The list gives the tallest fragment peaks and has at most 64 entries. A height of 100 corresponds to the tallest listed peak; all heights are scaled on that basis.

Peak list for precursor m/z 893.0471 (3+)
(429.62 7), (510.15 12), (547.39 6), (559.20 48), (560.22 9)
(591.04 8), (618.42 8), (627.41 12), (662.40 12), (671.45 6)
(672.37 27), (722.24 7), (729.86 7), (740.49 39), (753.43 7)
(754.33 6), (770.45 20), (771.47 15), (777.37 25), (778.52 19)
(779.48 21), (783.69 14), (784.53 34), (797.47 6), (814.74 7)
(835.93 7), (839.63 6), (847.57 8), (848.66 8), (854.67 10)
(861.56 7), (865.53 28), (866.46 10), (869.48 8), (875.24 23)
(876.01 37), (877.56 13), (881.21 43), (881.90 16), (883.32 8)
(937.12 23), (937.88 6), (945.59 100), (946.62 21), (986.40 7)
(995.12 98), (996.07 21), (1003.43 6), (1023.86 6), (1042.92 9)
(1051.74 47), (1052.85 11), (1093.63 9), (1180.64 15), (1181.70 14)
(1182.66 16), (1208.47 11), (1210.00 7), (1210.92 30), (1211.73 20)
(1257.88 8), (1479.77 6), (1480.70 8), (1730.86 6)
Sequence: QEGNFIVC(+57.02)YSPSSGDVC(+57.02)DSGSFHK
ID confidence: confident, 99%
PTMs: carbamidomethylation on C8 and carbamidomethylation on C17
Calculated mass: 2676.1221 Da
Precursor mass error: -1.0 ppm
Share of listed intensity explained: 50%
Bond coverage: 10 of 23
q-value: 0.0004
Neutral mass: 2676.119 Da
Stretches of unproven order: Q1-E2, G3-F5, P11-S13, G14-C17, S19-K24
Annotation:
  559.20 b5-NH3
  560.22 b5-NH3 13C
  662.40 y6
  671.45 b6-H2O
  672.37 b6-NH3
  740.49 y14^2+
  770.45 b7-H2O
  777.37 y7
  783.69 y15^2+
  865.53 y16^2+
  945.59 y17^2+
  995.12 y18^2+
  1051.74 y19^2+
  1093.63 b9-H2O
  1180.64 b10-H2O
  1181.70 b10-H2O 13C
  1208.47 y11
  1210.92 y22^2+
  1479.77 y14

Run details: Species of origin: Trypanosoma brucei brucei TREU927. Sample details: strain: TREU927; material: affinity-purified mitoribosomal small subunit assembly intermediate. Digested with trypsin. Data acquired on LTQ Orbitrap Elite. Fragment tolerance: 0.5 m/z.